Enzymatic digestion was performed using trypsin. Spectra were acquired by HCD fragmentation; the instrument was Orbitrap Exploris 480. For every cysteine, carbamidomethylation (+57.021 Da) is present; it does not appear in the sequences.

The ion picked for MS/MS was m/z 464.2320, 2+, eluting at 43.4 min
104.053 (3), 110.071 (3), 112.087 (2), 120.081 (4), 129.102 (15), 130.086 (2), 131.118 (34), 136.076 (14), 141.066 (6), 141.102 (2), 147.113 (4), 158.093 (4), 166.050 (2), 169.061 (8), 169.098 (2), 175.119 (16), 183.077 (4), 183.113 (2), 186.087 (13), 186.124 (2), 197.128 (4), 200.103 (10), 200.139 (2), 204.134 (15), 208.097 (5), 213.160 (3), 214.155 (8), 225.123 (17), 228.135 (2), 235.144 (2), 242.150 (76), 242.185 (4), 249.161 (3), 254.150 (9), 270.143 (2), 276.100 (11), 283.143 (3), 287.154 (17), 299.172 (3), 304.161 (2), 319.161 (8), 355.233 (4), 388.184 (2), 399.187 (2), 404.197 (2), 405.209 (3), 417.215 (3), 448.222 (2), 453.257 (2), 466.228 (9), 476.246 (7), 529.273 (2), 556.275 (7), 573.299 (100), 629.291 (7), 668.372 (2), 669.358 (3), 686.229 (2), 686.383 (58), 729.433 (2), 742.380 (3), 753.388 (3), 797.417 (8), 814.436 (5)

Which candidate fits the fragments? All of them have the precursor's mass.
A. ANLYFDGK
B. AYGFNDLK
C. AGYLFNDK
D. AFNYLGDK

Candidate A.

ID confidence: 0.99
Fragment assignments: 204.13 y2, 129.10 y1-H2O, 136.08 imm. Y, 186.09 b2, 466.23 y4, 169.06 b2-NH3, 319.16 y3, 629.29 y5, 158.09 a2, 147.11 y1, 120.08 imm. F, 742.38 y6, 299.17 b3, 130.09 y1-NH3, 448.22 y4-H2O, 186.12 y2-H2O